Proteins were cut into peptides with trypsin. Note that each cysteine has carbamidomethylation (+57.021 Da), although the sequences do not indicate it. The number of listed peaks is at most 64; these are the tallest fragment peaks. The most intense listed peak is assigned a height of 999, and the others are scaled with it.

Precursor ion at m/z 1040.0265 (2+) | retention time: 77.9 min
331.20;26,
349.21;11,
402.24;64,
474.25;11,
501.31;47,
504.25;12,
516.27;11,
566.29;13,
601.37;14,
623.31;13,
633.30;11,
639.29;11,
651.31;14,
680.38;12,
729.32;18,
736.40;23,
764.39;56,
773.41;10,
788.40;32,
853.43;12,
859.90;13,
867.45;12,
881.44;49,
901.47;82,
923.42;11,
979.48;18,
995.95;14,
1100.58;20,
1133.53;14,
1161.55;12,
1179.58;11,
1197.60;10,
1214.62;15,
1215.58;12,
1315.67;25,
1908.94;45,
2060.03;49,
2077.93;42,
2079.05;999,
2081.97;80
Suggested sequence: GLFGEFLTNAQGEDVVAGVR
Reliability: 0.99
Calculated monoisotopic mass: 2078.0433 Da
Precursor mass error: -2.3 ppm
Intensity explained: 76%
Bond coverage: 10 of 19
Specificity: one end was not made by the enzyme
Residues the ladder does not order: G1-L2, G4-E5, A10-Q11, G12-V15, V16-A17, G18-R20
Ions assigned:
331.20	y3 +GVR
501.31	y5 +VA
901.47	y9
1100.58	y11 +AQ
1214.62	y12 +N
1315.67	y13 +T
788.40	y15²⁺ +FL
881.44	y17²⁺ +GE
1908.94	y18 +F
504.25	b5
651.31	b6 +F
764.39	b7 +L
979.48	b9 +TN
1197.60	y12-NH3
633.30	b6-H2O
1161.55	b11-NH3
623.31	a6
2079.05	parent